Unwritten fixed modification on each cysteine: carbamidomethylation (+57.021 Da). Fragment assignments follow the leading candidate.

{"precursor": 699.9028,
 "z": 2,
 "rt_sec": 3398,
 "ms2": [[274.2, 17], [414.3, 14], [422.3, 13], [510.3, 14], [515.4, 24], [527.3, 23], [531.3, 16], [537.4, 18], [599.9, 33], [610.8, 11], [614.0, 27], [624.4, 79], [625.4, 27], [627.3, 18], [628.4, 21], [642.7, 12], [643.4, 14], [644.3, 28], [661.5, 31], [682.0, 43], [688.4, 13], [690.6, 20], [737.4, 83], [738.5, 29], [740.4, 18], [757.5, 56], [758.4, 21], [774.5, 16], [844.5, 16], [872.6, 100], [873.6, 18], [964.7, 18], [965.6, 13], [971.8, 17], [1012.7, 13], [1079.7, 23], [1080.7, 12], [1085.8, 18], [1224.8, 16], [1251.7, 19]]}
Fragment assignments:
274.2  y2
515.4  y4
628.4  y5
757.5  y6
872.6  y7
971.8  y8
1085.8  y9
599.9  y10++
643.4  y11++
527.3  b5
1012.7  b9
1224.8  b11
510.3  b5-NH3
624.4  b6-H2O
758.4  y6 M+1
873.6  y7 M+1
First choice: LSLNVDELQLVR
How sure: 99%
Also possible: nothing close
PTMs: none; Chemical formula: C61H107N17O20; Calculated monoisotopic mass: 1397.7878 Da; Precursor mass error: +2.3 ppm; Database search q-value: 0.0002; Protein match: Uncharacterized protein (Tb08.28L1.130, Q57YZ6); Residues: 438-449; Taxon: Trypanosoma brucei; Neutral mass: 1397.791 Da; Order taken from the database: none

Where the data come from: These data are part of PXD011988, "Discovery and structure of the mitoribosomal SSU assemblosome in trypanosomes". Source species: Trypanosoma brucei brucei TREU927. Sample details: strain: TREU927; material: affinity-purified mitoribosomal small subunit assembly intermediate. The proteins underwent trypsin digestion. Instrument of acquisition: LTQ Orbitrap Elite. Fragment tolerance: 0.5 m/z.